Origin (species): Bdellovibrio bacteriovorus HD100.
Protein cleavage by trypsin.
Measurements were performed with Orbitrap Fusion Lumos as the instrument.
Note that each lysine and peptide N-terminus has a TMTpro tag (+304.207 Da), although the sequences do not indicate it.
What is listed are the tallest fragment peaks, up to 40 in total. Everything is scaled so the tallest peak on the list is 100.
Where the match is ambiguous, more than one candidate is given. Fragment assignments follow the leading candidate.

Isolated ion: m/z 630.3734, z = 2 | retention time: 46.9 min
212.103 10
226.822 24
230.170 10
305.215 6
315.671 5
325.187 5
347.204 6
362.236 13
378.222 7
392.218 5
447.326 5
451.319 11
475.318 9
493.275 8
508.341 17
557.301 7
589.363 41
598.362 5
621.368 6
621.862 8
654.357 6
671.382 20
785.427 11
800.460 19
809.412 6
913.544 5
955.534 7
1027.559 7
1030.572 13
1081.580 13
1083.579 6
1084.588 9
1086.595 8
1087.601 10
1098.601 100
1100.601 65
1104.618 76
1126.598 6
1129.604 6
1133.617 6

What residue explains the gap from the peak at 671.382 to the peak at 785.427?
The observed gap, 114.045, agrees with the residue mass of asparagine (N), 114.043.

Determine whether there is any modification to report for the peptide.
The answer is no.

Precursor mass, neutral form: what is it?
From (m/z − 1.00728) × 2 we get 1258.732 Da.

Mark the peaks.
347.204 y3, 671.382 y6, 785.427 y7, 362.236 b1, 475.318 b2, 589.363 b3, 800.460 b5, 913.544 b6, 557.301 y5-NH3, 654.357 y6-NH3, 447.326 a2, 621.368 precursor-H2O^2, 621.862 precursor-NH3^2, 325.187 internal-INP, 305.215 cleaved tag

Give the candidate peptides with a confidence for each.
GINPNIATR - secure, 99%

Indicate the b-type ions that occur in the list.
b1, b2, b3, b5 and b6.

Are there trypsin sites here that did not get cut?
No missed sites.

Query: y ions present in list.
y3, y6 and y7.